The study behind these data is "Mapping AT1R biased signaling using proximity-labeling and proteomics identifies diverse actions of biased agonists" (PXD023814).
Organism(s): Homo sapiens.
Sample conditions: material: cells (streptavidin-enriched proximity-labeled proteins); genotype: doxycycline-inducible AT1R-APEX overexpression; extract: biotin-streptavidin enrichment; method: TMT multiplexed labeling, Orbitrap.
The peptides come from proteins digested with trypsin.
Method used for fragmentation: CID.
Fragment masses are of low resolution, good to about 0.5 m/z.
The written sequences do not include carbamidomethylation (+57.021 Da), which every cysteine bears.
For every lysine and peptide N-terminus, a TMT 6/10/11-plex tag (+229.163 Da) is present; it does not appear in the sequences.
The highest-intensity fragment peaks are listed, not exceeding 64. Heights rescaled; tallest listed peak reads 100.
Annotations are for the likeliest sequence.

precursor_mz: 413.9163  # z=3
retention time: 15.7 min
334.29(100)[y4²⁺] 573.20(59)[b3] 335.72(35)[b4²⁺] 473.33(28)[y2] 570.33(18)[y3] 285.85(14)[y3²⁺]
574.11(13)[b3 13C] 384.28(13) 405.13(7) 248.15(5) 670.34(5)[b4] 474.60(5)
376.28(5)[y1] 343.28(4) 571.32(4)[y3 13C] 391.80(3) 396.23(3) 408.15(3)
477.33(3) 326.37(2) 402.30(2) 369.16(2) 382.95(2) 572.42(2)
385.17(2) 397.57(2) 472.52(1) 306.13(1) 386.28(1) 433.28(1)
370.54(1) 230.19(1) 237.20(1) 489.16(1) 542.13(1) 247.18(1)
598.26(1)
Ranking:
1. EDVPPPK (99%)
Mods: only the fixed ones | Calculated monoisotopic mass: 1238.7276 Da | Precursor error: -0.5 ppm | Intensity explained: 79% | Cleavages seen: 4 of 6 | Source protein: Coxsackievirus and adenovirus receptor (CXADR, P78310)